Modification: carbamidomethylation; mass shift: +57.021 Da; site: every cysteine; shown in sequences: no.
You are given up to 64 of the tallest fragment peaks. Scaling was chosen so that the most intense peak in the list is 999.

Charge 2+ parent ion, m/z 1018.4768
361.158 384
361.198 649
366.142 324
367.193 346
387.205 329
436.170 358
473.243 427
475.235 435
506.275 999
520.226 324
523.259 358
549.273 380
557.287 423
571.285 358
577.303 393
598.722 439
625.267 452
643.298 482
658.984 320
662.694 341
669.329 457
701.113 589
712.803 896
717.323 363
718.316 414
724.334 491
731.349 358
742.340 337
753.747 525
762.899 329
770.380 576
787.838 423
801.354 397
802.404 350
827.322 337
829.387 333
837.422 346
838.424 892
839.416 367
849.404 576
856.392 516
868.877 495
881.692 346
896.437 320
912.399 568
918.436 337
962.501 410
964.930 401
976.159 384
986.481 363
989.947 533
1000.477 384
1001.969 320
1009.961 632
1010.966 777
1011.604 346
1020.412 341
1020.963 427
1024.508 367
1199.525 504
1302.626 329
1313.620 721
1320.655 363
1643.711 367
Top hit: VLYSNM[+15.9949]LGEENTYLW[+31.9898]R
Match probability: 35%
Close rivals: anything else (confidence 65%)
Observed mass: 2034.939 Da
Annotated peaks:
506.28 → y3
577.30 → b5
669.33 → y4
724.33 → b6
770.38 → y5
837.42 → b7
912.40 → y14^2
986.48 → prec-CH4SO^2
1009.96 → prec-NH3^2
1199.53 → y9
1643.71 → y13-NH3

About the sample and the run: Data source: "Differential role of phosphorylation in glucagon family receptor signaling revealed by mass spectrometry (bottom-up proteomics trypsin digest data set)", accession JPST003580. Taxonomy: Homo sapiens. Sample details: strain: FreeStyle 293-F; material: cells; treatment: vehicle (DMSO); time: 10 min. Proteins were cut into peptides with trypsin.